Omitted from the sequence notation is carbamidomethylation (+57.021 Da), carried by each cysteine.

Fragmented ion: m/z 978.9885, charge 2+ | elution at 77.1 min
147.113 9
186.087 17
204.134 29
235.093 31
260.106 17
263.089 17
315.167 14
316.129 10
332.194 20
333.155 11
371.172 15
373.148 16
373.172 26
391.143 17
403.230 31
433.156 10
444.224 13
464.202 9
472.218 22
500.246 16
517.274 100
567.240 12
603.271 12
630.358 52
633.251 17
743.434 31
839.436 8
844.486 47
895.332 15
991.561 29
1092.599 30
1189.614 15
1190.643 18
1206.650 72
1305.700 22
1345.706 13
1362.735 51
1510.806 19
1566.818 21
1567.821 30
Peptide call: MMQGFGVNTFTLINAQGK 99%
Modifications: none | Chemical formula: C86H137N23O25S2 | Matched intensity: 78% | Bonds covered: 15 of 17 | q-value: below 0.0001 | From protein: Catalase (SMACR_04557, A0A8S8ZIV8) | Protein's organism: Sordaria macrospora | Observed mass: 1955.962 Da
Peak labels:
* 147.113 = y1
* 186.087 = internal QG
* 204.134 = y2
* 235.093 = a2
* 260.106 = internal MQ
* 263.089 = b2
* 315.167 = y3-NH3
* 332.194 = y3
* 333.155 = internal QGF
* 391.143 = b3
* 403.230 = y4
* 500.246 = y5-NH3
* 517.274 = y5
* 630.358 = y6
* 743.434 = y7
* 839.436 = y16-NH3 2+
* 844.486 = y8
* 991.561 = y9
* 1092.599 = y10
* 1189.614 = y11-NH3
* 1206.650 = y11
* 1305.700 = y12
* 1345.706 = y13-NH3
* 1362.735 = y13
* 1566.818 = y15
* 1567.821 = y15 iso1

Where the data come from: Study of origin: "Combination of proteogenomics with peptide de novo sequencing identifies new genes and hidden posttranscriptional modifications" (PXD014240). Organism of origin: Sordaria macrospora. The sample: strain: R19027 (wild type); genotype: wild type; genome: PRJNA391581; material: mycelium; time: 7 days; medium: BMM liquid medium; method: trypsin digestion, pH 8. Peptides were produced with trypsin as the protease.